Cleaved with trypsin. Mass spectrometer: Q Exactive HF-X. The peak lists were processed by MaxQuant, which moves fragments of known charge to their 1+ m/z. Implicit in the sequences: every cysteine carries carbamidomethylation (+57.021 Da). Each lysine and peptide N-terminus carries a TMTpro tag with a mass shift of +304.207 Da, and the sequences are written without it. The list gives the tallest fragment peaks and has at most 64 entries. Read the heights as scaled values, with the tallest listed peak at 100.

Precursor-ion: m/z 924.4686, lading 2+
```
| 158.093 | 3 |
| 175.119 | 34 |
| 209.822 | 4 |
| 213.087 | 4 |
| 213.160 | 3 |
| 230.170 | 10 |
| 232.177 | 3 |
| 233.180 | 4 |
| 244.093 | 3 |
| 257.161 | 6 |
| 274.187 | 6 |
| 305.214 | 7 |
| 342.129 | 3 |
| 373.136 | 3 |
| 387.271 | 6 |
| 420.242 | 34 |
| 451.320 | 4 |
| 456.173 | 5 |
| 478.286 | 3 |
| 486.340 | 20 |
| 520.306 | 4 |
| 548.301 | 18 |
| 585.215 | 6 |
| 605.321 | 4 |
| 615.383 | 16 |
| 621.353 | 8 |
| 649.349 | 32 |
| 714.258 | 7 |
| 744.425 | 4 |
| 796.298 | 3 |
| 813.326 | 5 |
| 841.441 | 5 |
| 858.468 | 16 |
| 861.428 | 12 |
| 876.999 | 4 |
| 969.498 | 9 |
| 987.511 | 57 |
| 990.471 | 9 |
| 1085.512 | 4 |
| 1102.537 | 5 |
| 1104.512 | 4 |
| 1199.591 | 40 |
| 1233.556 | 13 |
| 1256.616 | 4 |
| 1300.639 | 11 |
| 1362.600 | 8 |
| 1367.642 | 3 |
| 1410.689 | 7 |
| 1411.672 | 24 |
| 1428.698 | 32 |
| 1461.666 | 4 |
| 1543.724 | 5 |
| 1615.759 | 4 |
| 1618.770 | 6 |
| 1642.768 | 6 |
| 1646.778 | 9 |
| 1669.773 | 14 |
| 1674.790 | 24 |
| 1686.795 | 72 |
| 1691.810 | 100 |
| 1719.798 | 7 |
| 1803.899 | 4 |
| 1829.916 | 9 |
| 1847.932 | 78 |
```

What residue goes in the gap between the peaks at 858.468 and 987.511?
The separation is 129.043, consistent with glutamate (E) at residue mass 129.043.

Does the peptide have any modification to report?
No, nothing to report.

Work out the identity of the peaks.
y1 +R 175.12
y2 +V 274.19
y3 +I 387.27
y4 +V 486.34
y5 +E 615.38
y6 +E 744.43
y7 +N 858.47
y8 +E 987.51
y9 +D 1102.54
y10 +P 1199.59
y11 +T 1300.64
y12 +Q 1428.70
b1 +D 420.24
b2 +Q 548.30
b3 +T 649.35
b5 +PD 861.43
b6 +E 990.47
b7 +N 1104.51
b8 +E 1233.56
b9 +E 1362.60
b10 +V 1461.67
y1-NH3 158.09
y2-NH3 257.16
y7-NH3 841.44
y8-H2O 969.50
y9-NH3 1085.51
y12-H2O 1410.69
y12-NH3 1411.67
a2 520.31
a3 621.35
precursor 1847.93
internal-PD 213.09
internal-VI 213.16
internal-EN 244.09
internal-PDE 342.13
internal-ENE 373.14
internal-PDEN 456.17
internal-PDENE 585.22
internal-PDENEE 714.26
whole tag 305.21

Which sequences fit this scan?
DQTPDENEEVIVR [secure]

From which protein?
Insulin-like growth factor 2 mRNA-binding protein 2 (IGF2BP2, Q9Y6M1), residues 548 to 560.

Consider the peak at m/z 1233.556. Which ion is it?
mz=1233.556; ion=b8; description=the first 8 residues (DQTPDENE), charge 1+

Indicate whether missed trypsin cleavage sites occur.
There are none.

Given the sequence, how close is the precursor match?
Calculated m/z: 924.4689; error: -0.4 ppm.